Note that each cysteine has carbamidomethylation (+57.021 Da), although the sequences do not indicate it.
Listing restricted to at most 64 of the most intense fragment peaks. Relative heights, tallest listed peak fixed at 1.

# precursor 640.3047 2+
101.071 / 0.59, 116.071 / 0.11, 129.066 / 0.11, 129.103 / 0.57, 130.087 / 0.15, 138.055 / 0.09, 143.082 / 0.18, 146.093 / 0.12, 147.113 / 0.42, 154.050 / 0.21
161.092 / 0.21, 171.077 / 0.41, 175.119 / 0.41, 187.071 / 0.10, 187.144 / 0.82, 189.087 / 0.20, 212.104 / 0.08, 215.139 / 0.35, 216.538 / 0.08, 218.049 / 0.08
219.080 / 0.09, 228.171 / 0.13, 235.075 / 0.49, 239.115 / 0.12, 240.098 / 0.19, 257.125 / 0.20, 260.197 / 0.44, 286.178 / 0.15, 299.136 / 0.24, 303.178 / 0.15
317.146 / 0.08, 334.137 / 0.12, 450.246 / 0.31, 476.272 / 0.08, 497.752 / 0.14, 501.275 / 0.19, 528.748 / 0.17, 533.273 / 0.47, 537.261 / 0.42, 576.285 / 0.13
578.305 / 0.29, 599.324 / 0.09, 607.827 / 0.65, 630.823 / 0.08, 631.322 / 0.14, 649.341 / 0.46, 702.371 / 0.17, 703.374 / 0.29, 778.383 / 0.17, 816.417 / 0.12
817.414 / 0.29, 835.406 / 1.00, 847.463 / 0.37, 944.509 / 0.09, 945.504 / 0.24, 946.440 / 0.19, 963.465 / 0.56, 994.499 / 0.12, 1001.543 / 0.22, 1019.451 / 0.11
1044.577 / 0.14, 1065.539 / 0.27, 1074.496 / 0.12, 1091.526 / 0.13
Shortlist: {"STQQGEAQFQR": "99%"}
Modified residues: none | Calculated mass: 1278.5953 Da | Matched intensity: 37% | Source protein: EcxA zinc-binding domain-containing protein (Esi_0038_0051, D8LLX5) | Protein positions: 539-549 | Species: Ectocarpus siliculosus
Matched peaks:
ion	m/z
Q immonium	101.071
a2	161.092
b2-H2O	171.077
y1	175.119
b2	189.087
b3-H2O	299.136
y2	303.178
b3	317.146
y3	450.246
y9-H2O²⁺	537.261
y4	578.305
y5	649.341
y6	778.383
y7	835.406
y8-NH3	946.440
y8	963.465
y9-NH3	1074.496
y9	1091.526
Probable co-eluting peptide: TIAM[Oxidation]GSTEGLKR [z=2] - b2 215.139, b3 286.178, y8 847.463, y9 994.499, y10 1065.539

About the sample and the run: Derived from Ectocarpus siliculosus. Sample conditions: strain: Ec32; material: histones from isolated nuclei; extract: acid-extracted histones, SDS-PAGE gel band, protease digest. The protease used was trypsin. How were the spectra acquired? On Q Exactive HF-X, using HCD.